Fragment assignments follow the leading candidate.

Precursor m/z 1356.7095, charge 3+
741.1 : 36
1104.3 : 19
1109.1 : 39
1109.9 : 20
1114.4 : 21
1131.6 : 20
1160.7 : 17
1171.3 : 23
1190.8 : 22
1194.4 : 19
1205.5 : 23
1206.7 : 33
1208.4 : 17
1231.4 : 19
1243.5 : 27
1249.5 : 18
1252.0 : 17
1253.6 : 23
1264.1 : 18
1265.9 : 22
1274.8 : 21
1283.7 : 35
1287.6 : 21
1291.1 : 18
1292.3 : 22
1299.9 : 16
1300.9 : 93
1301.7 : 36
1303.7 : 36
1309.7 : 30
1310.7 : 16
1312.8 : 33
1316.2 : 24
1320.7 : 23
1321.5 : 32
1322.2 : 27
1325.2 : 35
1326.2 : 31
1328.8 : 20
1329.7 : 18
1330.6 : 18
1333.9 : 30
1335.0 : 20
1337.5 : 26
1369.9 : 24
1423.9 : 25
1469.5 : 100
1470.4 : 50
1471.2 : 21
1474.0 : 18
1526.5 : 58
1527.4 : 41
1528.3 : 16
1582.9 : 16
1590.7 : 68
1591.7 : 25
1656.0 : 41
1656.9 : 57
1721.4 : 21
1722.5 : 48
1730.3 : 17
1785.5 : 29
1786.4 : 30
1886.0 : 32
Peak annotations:
y_11	1205.5
y_12	1320.7
y_22^2+	1208.4
y_23^2+	1243.5
y_27^2+	1469.5
y_28^2+	1526.5
y_29^2+	1590.7
y_30^2+	1656.0
y_31^2+	1721.4
y_32^2+	1785.5
y_32^3+	1190.8
y_34^2+	1886.0
b_9	1131.6
b_13	1582.9
b_23^2+	1325.2
b_21-18^2+	1231.4
b_23-18^2+	1316.2
b_26-18^2+	1474.0
y_10 or y_30^3+	1104.3
Candidate: (cam)-QLTVQMMQNPQILAALQERLDGLVDTPTGYIESLPK
Certainty: very weak
Neutral mass: 4067.107 Da

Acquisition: Protease for the digest: trypsin. The fragmentation method was CID. Fragment tolerance: 0.5 m/z.